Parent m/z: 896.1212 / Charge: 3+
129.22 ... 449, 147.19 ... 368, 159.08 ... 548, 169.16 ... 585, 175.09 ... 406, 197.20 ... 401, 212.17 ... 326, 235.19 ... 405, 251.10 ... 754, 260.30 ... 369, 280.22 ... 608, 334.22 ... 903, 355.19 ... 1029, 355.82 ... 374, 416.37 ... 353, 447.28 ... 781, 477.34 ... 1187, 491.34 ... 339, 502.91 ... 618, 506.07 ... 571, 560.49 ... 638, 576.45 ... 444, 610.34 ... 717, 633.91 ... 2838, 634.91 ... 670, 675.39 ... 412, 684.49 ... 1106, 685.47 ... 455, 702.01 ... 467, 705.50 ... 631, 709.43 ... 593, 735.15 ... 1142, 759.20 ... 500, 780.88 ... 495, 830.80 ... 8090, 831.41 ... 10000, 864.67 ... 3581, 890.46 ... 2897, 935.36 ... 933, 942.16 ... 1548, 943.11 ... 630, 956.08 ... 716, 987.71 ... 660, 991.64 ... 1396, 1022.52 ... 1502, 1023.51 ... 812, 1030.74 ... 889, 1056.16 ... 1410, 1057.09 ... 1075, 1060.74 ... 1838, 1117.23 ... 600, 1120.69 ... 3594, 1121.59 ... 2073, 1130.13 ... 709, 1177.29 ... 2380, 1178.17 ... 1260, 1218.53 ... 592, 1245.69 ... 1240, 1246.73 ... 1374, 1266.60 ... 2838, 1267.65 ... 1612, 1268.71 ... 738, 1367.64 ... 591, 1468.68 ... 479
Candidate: VPHLEEVMSPVTTPTDEDVGHRIK - 99%
PTMs: none | Formula: C116H188N32O39S | Matched intensity: 59% | Protein match: Protein Aster-B (Gramd1b, Q80TI0) | Residues: 573-596 | Species: Mus musculus
Fragment assignments: y1 at 147.19, y2 at 260.30, y3 at 416.37, y5 at 610.34, y6 at 709.43, y6++ at 355.19, y8++ at 477.34, y11 at 1266.60, y11++ at 633.91, y12 at 1367.64, y12++ at 684.49, y13 at 1468.68, y13++ at 735.15, y17++ at 942.16, y18++ at 991.64, y19++ at 1056.16, y20++ at 1120.69, y21++ at 1177.29, y22++ at 1245.69, y22+++ at 830.80, b2 at 197.20, b3 at 334.22, b4 at 447.28, b5 at 576.45, b6 at 705.50, b8 at 935.36, b9 at 1022.52, b10++ at 560.49, b11 at 1218.53, y1-H2O at 129.22, y12-H2O++ at 675.39, b13-H2O++ at 702.01, a2 at 169.16, p-H2O+++ at 890.46, b9 isotope at 1023.51, y11 isotope at 1267.65

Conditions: The biological material was derived from Mus musculus. The sample: strain: Swiss; material: brain synaptic membrane fraction; time: postnatal day 15; extract: immunoprecipitation, on-bead tryptic digest. Cleaved with trypsin. Acquisition details: instrument Orbitrap Fusion Lumos, fragmentation HCD. The fragment scans are low resolution (about ±0.5 m/z).